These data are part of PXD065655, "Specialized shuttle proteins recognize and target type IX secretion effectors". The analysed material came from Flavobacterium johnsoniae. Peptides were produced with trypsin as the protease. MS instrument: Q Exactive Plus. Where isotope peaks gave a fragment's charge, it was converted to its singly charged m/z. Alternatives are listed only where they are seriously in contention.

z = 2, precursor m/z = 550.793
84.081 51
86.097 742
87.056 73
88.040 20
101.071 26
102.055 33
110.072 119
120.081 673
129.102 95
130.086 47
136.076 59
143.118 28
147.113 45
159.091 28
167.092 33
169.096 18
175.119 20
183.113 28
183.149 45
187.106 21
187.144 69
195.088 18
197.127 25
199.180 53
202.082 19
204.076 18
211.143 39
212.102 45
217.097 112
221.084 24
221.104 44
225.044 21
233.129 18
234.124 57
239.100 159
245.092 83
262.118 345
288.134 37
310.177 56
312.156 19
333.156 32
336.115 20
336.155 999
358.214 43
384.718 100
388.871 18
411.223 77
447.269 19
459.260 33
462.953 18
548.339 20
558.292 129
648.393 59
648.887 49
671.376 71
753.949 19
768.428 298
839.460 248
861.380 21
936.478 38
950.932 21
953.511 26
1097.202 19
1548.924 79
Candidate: FNAPIFTYK
Match confidence: high, 99%
Elemental formula: C55H77N11O13
Calculated mass: 1099.5702 Da
Bonds covered: 8 of 8
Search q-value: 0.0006
Measured neutral mass: 1099.571 Da
Order not fixed by the main ion series: none
Peak annotations: 147.113 y1, 310.177 y2, 411.223 y3, 558.292 y4, 671.376 y5, 768.428 y6, 384.718 y6 2+, 839.460 y7, 953.511 y8, 262.118 b2, 333.156 b3, 129.102 y1-H2O, 130.086 y1-NH3, 245.092 b2-NH3, 234.124 a2, 169.096 internal AP, 183.149 internal PI-CO, 211.143 internal PI, 358.214 internal PIF, 459.260 internal PIFT, 84.081 imm(K-NH3), 86.097 imm(L/I), 87.056 imm(N), 120.081 imm(F), 136.076 imm(Y)